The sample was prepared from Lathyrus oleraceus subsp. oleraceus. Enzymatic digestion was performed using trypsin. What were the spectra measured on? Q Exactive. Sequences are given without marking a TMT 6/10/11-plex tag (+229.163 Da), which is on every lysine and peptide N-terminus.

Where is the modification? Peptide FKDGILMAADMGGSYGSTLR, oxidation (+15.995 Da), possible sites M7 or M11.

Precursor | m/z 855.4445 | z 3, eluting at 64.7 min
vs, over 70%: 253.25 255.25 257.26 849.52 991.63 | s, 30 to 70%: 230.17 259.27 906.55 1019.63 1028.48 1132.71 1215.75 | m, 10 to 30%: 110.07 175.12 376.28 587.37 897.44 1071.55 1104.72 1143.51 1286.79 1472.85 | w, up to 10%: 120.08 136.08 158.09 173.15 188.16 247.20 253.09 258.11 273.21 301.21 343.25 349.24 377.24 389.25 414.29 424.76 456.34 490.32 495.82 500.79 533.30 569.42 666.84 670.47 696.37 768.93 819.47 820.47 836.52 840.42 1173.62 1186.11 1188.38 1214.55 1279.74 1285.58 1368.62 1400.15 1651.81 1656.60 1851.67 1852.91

What is seen for y10 at 1028.48, y11 at 1143.51 and y13 at 1285.58 fits M7 and does not fit M11. FKDGILM[Oxidation]AADMGGSYGSTLR, with M7 as the site.

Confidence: very strong
Peak identities: {"y1": 175.12, "y3": 389.25, "y5": 533.30, "y6": 696.37, "y8": 840.42, "y9": 897.44, "y10": 1028.48, "y11": 1143.51, "y12": 1214.55, "y13": 1285.58, "b1": 377.24, "b3": 849.52, "b4": 906.55, "b5": 1019.63, "b6": 1132.71, "b7": 1279.74, "b10++": 768.93, "y1-NH3": 158.09, "y14-CH4SO": 1368.62, "y17-CH4SO": 1651.81, "b7-CH4SO": 1215.75, "b8-CH4SO": 1286.79, "b10-CH4SO": 1472.85, "a1": 349.24, "a5": 991.63, "a6": 1104.72, "AAD internal": 258.11, "imm. F": 120.08, "imm. Y": 136.08, "cleaved tag": 230.17}